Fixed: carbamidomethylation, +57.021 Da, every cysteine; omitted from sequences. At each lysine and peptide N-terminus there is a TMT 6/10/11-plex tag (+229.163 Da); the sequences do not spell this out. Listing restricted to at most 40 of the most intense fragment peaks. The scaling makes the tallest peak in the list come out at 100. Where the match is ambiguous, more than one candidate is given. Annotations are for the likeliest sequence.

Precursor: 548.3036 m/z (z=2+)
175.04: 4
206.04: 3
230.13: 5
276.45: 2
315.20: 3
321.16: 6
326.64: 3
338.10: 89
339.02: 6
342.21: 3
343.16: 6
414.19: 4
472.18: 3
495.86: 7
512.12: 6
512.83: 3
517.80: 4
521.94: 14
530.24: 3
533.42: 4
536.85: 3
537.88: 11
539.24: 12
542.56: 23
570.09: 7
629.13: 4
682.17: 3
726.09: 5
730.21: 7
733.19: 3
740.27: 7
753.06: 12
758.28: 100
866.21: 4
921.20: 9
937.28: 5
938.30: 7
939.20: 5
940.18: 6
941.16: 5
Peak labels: y1+ (175.04) | a1+ (315.20) | y2-NH3+ (321.16) | y2+ (338.10) | b1+ (343.16) | b2+ (414.19) | p-H2O++ (539.24) | b3+ (542.56) | b4+ (629.13) | y5+ (682.17) | b5-H2O+ (740.27) | y6+ (753.06) | b5+ (758.28) | b6+ (921.20)
Assignment: LAQSEYR (confidence 99%)
Matched intensity: 68%
Backbone bonds with an ion: 6 of 6

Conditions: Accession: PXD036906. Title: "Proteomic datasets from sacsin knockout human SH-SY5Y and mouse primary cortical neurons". Taxon: Mus musculus. enzyme=trypsin. MS2 fragmentation method: CID. Fragment tolerance: 0.5 m/z.